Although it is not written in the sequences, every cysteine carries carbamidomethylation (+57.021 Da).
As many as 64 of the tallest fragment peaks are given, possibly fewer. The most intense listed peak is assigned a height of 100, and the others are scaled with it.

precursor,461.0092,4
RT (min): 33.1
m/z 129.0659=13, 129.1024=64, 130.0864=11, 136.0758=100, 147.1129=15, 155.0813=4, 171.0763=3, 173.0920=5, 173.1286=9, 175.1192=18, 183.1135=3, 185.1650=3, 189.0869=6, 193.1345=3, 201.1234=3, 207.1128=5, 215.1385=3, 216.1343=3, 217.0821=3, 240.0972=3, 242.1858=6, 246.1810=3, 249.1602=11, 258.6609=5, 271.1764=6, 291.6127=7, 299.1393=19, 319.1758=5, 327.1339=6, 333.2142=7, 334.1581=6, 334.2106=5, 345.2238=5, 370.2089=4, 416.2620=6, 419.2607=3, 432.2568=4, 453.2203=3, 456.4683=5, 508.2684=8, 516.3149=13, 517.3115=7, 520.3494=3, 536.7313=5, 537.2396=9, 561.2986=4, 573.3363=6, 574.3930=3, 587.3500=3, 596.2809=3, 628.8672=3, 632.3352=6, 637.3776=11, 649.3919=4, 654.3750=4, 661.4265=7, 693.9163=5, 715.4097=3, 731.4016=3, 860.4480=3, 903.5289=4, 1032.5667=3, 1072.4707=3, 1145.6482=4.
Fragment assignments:
y1 +K 147.1129
y2 +V 246.1810
y3 +S 333.2142
y5 +LK 574.3930
y6 +S 661.4265
y8 +NQ 903.5289
y9 +E 1032.5667
y10 +L 1145.6482
y10^2+ 573.3363
y11^2+ +K 637.3776
y12^2+ +L 693.9163
y13^3+ +Y 517.3115
b2 +GA 129.0659
y1-H2O 129.1024
y1-NH3 130.0864
y9-NH3^2+ 508.2684
y11-NH3^2+ 628.8672
SL-CO internal 173.1286
SL-H2O internal 183.1135
SL internal 201.1234
KS internal 216.1343
LK internal 242.1858
YY-CO internal 299.1393
YY internal 327.1339
imm(Y) 136.0758
Match: GAYYLKLENQSLKSVK [99%]
Modifications: none; Elemental formula: C84H137N21O25; Calculated monoisotopic mass: 1840.0094 Da; Precursor error: -1.0 ppm; Intensity explained: 62%; Cleavages seen: 12 of 15; Protein match: 72 kDa type IV collagenase (MMP2, P08253); Taxon: Homo sapiens; Order not shown by the fragments: G1-A2, N9-Q10, L12-K13

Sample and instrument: Organism: Homo sapiens. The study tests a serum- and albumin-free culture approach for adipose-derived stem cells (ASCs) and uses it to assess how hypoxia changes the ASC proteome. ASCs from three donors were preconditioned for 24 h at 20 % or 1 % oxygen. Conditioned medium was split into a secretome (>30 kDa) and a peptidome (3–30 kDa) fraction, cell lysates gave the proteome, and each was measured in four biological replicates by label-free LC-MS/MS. Sample conditions: strain: primary adipose-derived stem cells; medium: StemPro E8 serum- and albumin-free medium; time: 24 h preconditioning; method: nanoUPLC C18 reversed phase, Q Exactive Plus, positive mode, label-free. Proteins were cut into peptides with trypsin. Fragmentation method: HCD.